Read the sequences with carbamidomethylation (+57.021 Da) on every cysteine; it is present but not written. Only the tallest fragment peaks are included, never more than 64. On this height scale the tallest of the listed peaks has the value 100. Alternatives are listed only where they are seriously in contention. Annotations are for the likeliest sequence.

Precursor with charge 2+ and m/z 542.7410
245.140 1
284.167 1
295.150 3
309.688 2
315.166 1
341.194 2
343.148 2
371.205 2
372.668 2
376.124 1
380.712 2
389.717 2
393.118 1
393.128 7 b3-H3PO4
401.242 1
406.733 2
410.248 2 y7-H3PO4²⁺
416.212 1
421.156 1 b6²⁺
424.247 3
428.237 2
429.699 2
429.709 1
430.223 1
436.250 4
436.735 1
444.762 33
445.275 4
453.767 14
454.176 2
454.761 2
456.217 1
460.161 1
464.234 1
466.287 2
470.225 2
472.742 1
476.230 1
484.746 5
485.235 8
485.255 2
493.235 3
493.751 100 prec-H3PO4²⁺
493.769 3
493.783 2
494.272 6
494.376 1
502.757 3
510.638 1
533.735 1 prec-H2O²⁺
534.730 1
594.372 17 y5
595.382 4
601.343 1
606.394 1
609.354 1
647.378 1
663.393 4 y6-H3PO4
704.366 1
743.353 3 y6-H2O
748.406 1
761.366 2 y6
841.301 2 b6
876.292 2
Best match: S(ph)RS(ph)PPRPK, probability 99%
Molecular formula: C39H71N15O17P2
Bond coverage: 3 of 7
Source protein: Splicing factor Cactin (CACTIN, Q8WUQ7)
Organism: Homo sapiens
Measured neutral mass: 1083.467 Da

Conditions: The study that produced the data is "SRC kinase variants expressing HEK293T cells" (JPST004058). Taxonomy: Homo sapiens. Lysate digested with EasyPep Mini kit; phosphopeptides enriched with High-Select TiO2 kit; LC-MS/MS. Recorded for this sample: strain: HEK293T; material: cell lysate; extract: TiO2 phosphopeptide enrichment. enzyme=trypsin.